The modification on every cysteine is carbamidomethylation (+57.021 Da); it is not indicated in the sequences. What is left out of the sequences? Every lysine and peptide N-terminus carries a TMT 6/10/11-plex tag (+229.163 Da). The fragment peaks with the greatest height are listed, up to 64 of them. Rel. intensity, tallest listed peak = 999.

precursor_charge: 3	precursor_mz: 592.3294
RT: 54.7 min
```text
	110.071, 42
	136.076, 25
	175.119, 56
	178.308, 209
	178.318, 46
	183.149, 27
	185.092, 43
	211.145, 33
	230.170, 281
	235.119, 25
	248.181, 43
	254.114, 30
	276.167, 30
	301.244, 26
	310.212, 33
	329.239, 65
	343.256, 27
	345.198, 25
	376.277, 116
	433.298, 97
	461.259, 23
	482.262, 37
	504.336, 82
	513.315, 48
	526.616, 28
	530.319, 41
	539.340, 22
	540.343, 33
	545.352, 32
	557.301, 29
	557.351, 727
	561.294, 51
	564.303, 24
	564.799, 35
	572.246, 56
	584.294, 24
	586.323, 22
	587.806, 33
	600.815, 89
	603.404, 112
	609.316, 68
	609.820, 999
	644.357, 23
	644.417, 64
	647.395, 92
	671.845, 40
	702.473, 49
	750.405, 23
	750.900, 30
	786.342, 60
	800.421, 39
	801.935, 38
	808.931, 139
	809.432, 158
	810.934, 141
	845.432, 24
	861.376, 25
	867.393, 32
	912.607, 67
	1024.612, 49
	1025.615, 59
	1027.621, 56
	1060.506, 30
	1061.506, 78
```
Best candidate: VIDPHTVDVDGK, carrying a sodium ion in place of a proton (+21.982 Da) at an undetermined site
Match confidence: 90%
Neutral mass: 1773.966 Da
Peak assignments:
mz,ion
110.071,H immonium
230.170,whole tag
235.119,internal PH
301.244,a1
329.239,b1
376.277,y1
433.298,y2
530.319,y3-H2O
539.340,b3-H2O
557.351,b3
561.294,y8^2
564.799,b8^2
572.246,internal PHTVD(+21.98)
586.323,precursor-H2O^3
600.815,y9-H2O^2
609.820,y9^2
647.395,y4
671.845,b10^2

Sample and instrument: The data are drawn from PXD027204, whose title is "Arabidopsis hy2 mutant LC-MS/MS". The sample was sourced from Arabidopsis thaliana. Conditions of this sample: strain: Col-4; material: seedlings; genotype: wild type; medium: half-strength Murashige and Skoog, 1% sucrose, agar; fraction: 5. The peptides result from digestion with trypsin. Setup: Orbitrap Fusion Lumos, HCD.